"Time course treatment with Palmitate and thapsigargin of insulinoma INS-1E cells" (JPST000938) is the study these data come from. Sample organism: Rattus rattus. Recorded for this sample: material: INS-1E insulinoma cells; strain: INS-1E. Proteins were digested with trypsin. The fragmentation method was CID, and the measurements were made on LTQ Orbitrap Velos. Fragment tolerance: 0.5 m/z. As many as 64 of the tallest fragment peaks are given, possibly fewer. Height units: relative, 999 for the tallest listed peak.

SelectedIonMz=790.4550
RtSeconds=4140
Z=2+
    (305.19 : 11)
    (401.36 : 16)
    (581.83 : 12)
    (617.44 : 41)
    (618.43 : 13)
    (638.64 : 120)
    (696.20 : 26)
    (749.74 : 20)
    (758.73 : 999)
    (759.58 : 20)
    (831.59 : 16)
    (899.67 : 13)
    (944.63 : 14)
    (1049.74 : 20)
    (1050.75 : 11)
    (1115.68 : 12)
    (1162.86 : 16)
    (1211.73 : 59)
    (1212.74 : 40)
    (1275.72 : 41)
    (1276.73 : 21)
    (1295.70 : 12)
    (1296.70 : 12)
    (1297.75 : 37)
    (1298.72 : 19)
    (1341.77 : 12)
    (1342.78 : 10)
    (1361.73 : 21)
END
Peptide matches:
* [Acetyl]-M[Oxidation]DILK[iTRAQ8plex]SEILR (90%)
Mods: acetylation on the N-terminus, oxidation on M1 and an iTRAQ 8-plex tag on K5
Elemental formula: C62[13C]7H122N17[15N]O21S
Mass error: -0.2 ppm
Share of listed intensity explained: 17%
Bonds covered: 4 of 9
Stretches of unproven order: I3-K5, S6-E7, I8-R10
Ion assignments: b2 at 305.19, y3 at 401.36, y5 at 617.44, y5 M+1 at 618.43, y8++ at 638.64, y9++ at 696.20, b8-NH3 at 1275.72, b8-NH3 M+1 at 1276.73